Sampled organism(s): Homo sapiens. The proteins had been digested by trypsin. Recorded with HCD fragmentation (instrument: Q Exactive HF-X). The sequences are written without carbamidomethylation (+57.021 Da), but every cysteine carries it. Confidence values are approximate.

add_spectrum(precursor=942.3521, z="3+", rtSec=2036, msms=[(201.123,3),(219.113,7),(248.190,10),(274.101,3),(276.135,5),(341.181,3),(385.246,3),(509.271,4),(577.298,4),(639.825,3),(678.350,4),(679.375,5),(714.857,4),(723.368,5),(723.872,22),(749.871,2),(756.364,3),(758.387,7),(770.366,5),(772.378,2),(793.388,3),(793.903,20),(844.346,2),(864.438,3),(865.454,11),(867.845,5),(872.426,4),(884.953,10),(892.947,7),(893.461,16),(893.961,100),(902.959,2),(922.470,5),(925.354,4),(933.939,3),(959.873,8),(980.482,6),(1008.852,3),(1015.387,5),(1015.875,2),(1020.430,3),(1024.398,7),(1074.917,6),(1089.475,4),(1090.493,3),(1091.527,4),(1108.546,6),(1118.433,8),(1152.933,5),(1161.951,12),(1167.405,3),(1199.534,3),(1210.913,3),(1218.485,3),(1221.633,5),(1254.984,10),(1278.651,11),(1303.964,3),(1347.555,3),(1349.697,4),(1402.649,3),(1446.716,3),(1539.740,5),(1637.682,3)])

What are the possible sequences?
AFGESSTES(ph)DEEEEEGCGHTHCVR(+6) (prob. 99%)

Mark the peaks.
y(4) 577.298; y(5) 678.350; y(7) 872.426; y(9) 1089.475; y(11) 1347.555; y(14)++ 867.845; y(15)++ 925.354; y(16)++ 1008.852; y(19)++ 1167.405; y(22)++ 1303.964; b(2) 219.113; b(3) 276.135; y(16)-H3PO4++ 959.873; y(17)-H3PO4++ 1024.398; y(18)-H3PO4++ 1074.917; y(19)-H3PO4++ 1118.433; y(20)-H3PO4++ 1161.951; y(22)-H3PO4++ 1254.984; internal GES 274.101

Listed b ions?
b2 and b3.

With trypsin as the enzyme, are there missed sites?
Zero missed sites.